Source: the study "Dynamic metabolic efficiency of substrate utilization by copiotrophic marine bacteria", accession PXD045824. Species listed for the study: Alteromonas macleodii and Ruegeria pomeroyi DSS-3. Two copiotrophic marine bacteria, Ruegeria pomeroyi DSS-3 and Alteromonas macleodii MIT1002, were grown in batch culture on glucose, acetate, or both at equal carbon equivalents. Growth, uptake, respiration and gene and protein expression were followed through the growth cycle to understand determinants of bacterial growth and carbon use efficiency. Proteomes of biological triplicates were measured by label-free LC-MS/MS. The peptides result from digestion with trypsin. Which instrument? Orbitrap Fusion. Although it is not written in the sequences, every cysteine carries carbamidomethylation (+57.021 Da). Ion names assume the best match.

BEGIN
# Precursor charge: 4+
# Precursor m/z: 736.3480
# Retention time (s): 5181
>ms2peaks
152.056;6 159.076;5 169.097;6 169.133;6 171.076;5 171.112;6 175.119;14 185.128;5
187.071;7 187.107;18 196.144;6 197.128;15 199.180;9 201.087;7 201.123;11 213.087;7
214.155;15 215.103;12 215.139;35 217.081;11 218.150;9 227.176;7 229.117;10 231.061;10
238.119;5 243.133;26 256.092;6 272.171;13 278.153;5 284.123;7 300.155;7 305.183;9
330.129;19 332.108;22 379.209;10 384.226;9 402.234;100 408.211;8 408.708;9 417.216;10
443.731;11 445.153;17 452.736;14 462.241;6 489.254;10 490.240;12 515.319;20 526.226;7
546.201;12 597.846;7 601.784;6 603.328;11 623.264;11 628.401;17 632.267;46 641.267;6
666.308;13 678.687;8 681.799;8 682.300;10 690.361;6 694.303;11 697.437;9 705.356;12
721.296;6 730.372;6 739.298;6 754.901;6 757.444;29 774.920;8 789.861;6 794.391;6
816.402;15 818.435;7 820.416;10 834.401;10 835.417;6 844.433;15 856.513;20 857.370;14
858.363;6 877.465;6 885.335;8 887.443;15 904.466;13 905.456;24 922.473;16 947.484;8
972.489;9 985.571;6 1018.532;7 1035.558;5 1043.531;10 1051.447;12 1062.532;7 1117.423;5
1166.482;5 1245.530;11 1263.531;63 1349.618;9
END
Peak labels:
1263.53: y11
632.27: y11(2+)
905.46: b10-NH3
332.11: int. TDD
330.13: int. DDV
445.15: int. DDVD
922.47: b10
214.16: a2
857.37: y7
452.74: b10-H2O(2+)
904.47: b10-H2O
490.24: b5-NH3
1051.45: y9
694.30: y6
603.33: b6-NH3
623.26: y5
1245.53: y11-H2O
489.25: b5-H2O
417.22: b9-H2O(2+)
834.40: b9-NH3
682.30: y12(2+) M+1
379.21: int. IGAH
1349.62: b14-NH3
681.80: y12(2+)
1018.53: b11-NH3
526.23: y9(2+)
690.36: b7-NH3
641.27: int. PDGHYA
1035.56: b11
1166.48: y10
278.15: y2
Peptide candidates: {"QIGAHLSGSALTDDVDVPDGHYAEDTMK": "high, 90%"}
Chemical formula: C124H192N34O47S | Monoisotopic mass: 2941.3400 Da | Precursor mass error: +7.8 ppm | Explained intensity: 36% | Cleavages seen: 10 of 27 | Measured neutral mass: 2941.363 Da | Stretches of unproven order: Q1-A10, T12-D16, G20-H21, E24-T26, M27-K28
Probably mixed in: LEGGKGYLEDGTEVEIIPSAK [z=3] - y2 218.15, b2 243.13, b3 300.16, y3 305.18, y4 402.23, y5 515.32, y6 628.40, b7 705.36, y7 757.44, b8 818.44, y8 856.51, b9 947.48